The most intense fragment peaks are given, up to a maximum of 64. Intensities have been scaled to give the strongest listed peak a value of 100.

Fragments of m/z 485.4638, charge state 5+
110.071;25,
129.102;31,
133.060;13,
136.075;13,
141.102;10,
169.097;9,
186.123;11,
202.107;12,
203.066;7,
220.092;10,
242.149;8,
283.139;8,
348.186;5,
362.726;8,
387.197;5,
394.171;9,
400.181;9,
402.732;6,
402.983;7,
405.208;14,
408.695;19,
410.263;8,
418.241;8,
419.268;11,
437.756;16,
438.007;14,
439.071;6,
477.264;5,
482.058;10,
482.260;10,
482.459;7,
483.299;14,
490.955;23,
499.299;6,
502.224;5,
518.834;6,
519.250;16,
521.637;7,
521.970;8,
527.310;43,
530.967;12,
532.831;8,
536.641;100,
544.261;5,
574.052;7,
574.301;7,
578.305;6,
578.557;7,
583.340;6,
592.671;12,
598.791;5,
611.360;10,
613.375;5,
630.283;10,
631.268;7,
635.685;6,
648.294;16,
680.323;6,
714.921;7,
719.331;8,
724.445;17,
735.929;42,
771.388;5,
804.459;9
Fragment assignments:
ion	m/z
b13+++	536.641
b12++	735.929
imm H	110.071
b12+++	490.955
y8++	408.695
b6	724.445
y5	519.250
y6	648.294
y4	405.208
b8++	483.299
y1	133.060
imm Y	136.075
b15+++	592.671
internal GK	186.123
b7++	419.268
internal PA-CO	141.102
y2	220.092
parent-NH3^5 iso1	482.260
parent-NH3^5	482.058
y6-H2O	630.283
internal PA	169.097
b13++	804.459
y8-NH3++	400.181
b9++	532.831
y7	719.331
b6++	362.726
b7-H2O++	410.263
b2	242.149
y2-NH3	203.066
y6-NH3	631.268
parent-NH3^5 iso2	482.459
y12++	680.323
b4	499.299
b16+++	635.685
y4-H2O	387.197
internal YSRH	544.261
y11++	598.791
y5-NH3	502.224
y3	348.186
First choice: IQRTPKIQVYSRHPAENGKSN
Confidence: 99%
Elemental formula: C104H171N35O32 | Calculated monoisotopic mass: 2422.2829 Da | Cleavages seen: 16 of 20 | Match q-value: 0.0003 | Protein: Beta-2-microglobulin (B2M, P61769) | Organism: Homo sapiens | Measured neutral mass: 2422.283 Da | Residues whose order the peaks leave open: I1-Q2, R3-T4, P5-K6, S11-R12

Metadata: The analysed material came from Homo sapiens. The sample: material: tumor tissue; clinical group: clear cell renal cell carcinoma; extract: HLA class II peptides (Tü39 and L243 immunoprecipitation). The peptides were measured without protease digestion. Precursors were fragmented using HCD; instrument: LTQ Orbitrap.